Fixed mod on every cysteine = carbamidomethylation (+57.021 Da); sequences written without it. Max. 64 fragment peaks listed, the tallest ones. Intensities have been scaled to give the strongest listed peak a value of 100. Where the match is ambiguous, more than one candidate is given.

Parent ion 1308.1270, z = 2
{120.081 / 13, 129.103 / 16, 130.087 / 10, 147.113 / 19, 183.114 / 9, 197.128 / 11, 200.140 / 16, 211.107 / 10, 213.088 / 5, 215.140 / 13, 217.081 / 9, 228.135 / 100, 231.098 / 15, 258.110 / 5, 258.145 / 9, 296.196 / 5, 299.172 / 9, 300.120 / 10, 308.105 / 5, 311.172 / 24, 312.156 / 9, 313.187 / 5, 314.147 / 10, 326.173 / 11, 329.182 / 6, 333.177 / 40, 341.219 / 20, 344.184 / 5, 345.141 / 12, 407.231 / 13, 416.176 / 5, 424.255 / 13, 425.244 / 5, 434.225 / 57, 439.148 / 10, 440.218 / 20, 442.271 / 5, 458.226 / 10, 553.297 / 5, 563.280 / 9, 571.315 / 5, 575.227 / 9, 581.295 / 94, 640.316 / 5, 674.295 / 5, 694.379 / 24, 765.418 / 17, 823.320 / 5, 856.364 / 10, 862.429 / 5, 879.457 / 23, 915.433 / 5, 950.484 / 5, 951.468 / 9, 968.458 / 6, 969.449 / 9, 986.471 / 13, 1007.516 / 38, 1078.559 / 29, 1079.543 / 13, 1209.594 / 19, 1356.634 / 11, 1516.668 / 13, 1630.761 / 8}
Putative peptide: INLTESEQALCFMAGANAIFTGEK 99%
PTMs: only the fixed ones
Chemical formula: C113H179N29O38S2
Theoretical neutral mass: 2614.2407 Da
Intensity explained: 84%
Bonds covered: 17 of 23
Species: Neurospora crassa
Order not fixed by the main ion series: I1-N2, S6-Q8, L10-F12, G22-E23
Ion assignments:
  120.081 immonium F
  129.103 y1-H2O
  130.087 y1-NH3
  147.113 y1
  197.128 internal-LT-H2O
  200.140 a2
  211.107 b2-NH3
  213.088 internal-TE-H2O
  215.140 internal-LT
  217.081 internal-ES
  228.135 b2
  231.098 internal-TE
  258.110 internal-EQ
  258.145 y2-H2O
  299.172 internal-NAI
  308.105 internal-CF
  311.172 internal-NLT-H2O
  313.187 internal-QAL
  314.147 internal-AGAN
  326.173 internal-LTE-H2O
  329.182 internal-NLT
  333.177 y3
  341.219 b3
  344.184 internal-LTE
  345.141 internal-SEQ
  416.176 internal-SEQA
  424.255 b4-H2O
  425.244 b4-NH3
  434.225 y4
  439.148 internal-CFM
  442.271 b4
  458.226 internal-NLTE
  553.297 b5-H2O
  563.280 y5-H2O
  571.315 b5
  581.295 y5
  694.379 y6
  765.418 y7
  862.429 y8-NH3
  879.457 y8
  915.433 b8
  950.484 y9
  968.458 b9-H2O
  969.449 b9-NH3
  986.471 b9
  1007.516 y10
  1078.559 y11
  1209.594 y12

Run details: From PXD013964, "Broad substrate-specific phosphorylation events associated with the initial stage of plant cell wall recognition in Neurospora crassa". Sample from Neurospora crassa. Peptides were generated by digestion with trypsin. Instrument | Q Exactive.